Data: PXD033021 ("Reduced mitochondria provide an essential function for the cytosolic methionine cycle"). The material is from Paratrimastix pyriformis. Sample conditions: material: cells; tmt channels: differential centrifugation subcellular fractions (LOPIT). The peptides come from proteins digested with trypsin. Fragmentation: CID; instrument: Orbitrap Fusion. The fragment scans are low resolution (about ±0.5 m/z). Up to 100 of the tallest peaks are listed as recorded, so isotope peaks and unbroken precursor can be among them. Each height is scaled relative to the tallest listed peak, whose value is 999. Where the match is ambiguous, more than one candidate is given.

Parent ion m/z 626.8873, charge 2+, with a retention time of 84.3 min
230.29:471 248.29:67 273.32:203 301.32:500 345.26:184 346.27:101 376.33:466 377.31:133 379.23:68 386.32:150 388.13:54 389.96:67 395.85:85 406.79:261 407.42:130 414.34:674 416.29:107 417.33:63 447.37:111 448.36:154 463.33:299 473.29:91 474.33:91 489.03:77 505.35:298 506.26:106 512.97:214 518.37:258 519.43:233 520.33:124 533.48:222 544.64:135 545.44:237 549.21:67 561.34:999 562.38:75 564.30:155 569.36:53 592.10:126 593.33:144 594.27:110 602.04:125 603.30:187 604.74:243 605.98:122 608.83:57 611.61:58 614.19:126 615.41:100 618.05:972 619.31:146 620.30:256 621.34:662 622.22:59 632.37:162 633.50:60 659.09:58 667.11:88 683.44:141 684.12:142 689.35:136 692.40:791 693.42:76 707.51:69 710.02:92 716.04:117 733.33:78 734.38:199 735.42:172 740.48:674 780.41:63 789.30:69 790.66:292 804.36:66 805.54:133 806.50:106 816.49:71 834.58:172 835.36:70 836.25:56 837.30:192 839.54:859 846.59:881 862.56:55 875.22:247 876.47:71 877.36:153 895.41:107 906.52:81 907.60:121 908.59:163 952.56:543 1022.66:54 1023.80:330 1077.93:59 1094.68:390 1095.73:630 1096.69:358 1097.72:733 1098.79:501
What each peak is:
b(3)	561.34
precursor-H2O++	618.05
y(6)	839.54
y(5)	692.40
b(2)	414.34
y(4)	621.34
y(7)	952.56
b(1)	301.32
y(1)	376.33
y(2)	463.33
a(3)	533.48
a(1)	273.32
b(4)	632.37
y(3)	564.30
a(2)	386.32
b(5)	689.35
y(1) iso1	377.31
y(5) iso1	693.42
b(3) iso1	562.38
b(4) iso1	633.50
y(4) iso1	622.22
Peptide candidates:
1. (+229.16)-ALFAGTSK(+229.16), 99%
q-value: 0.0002
Protein match: Flagellar associated protein (PAPYR_4314, A0ABQ8UMR4)
Residues: 592-599